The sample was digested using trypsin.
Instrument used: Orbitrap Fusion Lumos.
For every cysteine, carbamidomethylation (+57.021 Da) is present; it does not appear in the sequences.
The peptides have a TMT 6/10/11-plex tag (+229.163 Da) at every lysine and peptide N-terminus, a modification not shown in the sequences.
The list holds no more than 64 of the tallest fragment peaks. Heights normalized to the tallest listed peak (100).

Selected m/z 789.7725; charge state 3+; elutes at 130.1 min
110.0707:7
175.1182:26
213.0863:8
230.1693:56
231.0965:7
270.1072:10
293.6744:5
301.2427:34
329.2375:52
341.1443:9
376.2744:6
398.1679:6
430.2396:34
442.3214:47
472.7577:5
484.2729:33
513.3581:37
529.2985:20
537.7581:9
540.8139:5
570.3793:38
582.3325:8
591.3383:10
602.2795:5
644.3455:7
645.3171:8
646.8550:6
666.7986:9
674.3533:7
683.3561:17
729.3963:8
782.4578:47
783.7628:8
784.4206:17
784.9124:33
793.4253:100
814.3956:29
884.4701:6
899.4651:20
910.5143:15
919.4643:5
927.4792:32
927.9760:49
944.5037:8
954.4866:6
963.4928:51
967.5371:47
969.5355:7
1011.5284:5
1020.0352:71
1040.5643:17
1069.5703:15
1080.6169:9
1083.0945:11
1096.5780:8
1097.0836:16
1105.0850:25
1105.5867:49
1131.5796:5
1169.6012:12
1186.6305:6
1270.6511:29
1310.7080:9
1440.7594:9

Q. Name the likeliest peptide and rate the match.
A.
1. VLAGPDQGITEILMNRPSAR, 99%

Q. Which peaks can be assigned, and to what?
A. 175.1182: y1 | 213.0863: PD internal | 230.1693: whole tag | 231.0965: TE internal | 270.1072: GPD internal | 293.6744: y5²⁺ | 301.2427: a1 | 329.2375: b1 | 341.1443: PDQ internal | 398.1679: GPDQ internal | 430.2396: y4 | 442.3214: b2 | 472.7577: y8²⁺ | 513.3581: b3 | 529.2985: y9²⁺ | 570.3793: b4 | 644.3455: y11²⁺ | 683.3561: y6-NH3 | 729.3963: y13²⁺ | 782.4578: b6 | 783.7628: prec-H2O³⁺ | 784.4206: y14-H2O²⁺ | 784.9124: y14-NH3²⁺ | 793.4253: y14²⁺ | 814.3956: y7-NH3 | 899.4651: y16²⁺ | 910.5143: b7 | 919.4643: y17-NH3²⁺ | 927.4792: y8-NH3 | 927.9760: y17²⁺ | 944.5037: y8 | 954.4866: y18-H2O²⁺ | 963.4928: y18²⁺ | 967.5371: b8 | 969.5355: b16²⁺ | 1011.5284: y19-NH3²⁺ | 1020.0352: y19²⁺ | 1040.5643: y9-NH3 | 1080.6169: b9 | 1169.6012: y10-NH3 | 1186.6305: y10 | 1270.6511: y11-NH3 | 1310.7080: b11 | 1440.7594: y13-NH3

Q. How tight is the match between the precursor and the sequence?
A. Taking 789.7720 as the calculated m/z, the error equals +0.6 ppm.